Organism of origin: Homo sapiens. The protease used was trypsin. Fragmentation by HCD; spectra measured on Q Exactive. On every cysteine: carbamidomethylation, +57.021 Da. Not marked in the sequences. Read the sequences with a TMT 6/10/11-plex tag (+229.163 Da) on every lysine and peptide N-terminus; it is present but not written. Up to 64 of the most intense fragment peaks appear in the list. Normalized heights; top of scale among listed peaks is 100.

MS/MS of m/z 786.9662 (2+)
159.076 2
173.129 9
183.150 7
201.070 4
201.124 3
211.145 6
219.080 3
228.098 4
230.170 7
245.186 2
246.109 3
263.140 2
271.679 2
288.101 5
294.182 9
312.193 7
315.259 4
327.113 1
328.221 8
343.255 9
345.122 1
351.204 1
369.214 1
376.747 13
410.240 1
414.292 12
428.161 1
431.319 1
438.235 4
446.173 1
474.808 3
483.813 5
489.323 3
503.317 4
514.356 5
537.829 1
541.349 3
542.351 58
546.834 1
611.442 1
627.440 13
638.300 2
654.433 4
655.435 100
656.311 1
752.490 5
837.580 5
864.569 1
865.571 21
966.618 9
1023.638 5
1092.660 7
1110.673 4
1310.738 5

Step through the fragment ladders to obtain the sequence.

Charge 2+ and m/z 786.9662 put the neutral mass of the precursor at 1571.918 Da.

b-ion ladder, read starting at the N-terminus, from a single proton (1.007):
b1 343.255: +342.248 = L/I with the terminal +229.16
b2 414.292: +71.037 = A
b3 542.351: +128.059 = Q
b4 655.435: +113.084 = L/I
b5 752.490: +97.055 = P
b6 865.571: +113.081 = L/I
b7 966.618: +101.047 = T
b8 1023.638: +57.020 = G
b9 1110.673: +87.035 = S
Mass difference, last b ion to MH+ minus H2O: 444.24 = an open gap

Sequence with mass gaps: LAQLPLTGS[444.24]. Mass does not tell L from I, so L stands for either.

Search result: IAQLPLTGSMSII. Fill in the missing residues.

Gap 444.24 -> MSII (444.241)
Whole peptide: calculated 1571.916 Da, measured 1571.918.

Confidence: 99%
Marked peaks:
m/z 159.076: TG internal
m/z 173.129: SI-CO internal
m/z 183.150: LP-CO internal
m/z 201.070: SM-H2O internal
m/z 201.124: SI internal
m/z 211.145: LP internal
m/z 219.080: SM internal
m/z 228.098: TGS-H2O internal
m/z 230.170: cleaved tag
m/z 245.186: y2
m/z 246.109: TGS internal
m/z 294.182: PLT-H2O internal
m/z 312.193: PLT internal
m/z 315.259: a1
m/z 343.255: b1
m/z 369.214: PLTG internal
m/z 410.240: AQLP internal
m/z 414.292: b2
m/z 514.356: a3
m/z 542.351: b3
m/z 627.440: a4
m/z 655.435: b4
m/z 752.490: b5
m/z 837.580: a6
m/z 865.571: b6
m/z 966.618: b7
m/z 1023.638: b8
m/z 1092.660: b9-H2O
m/z 1110.673: b9
m/z 1310.738: b11-H2O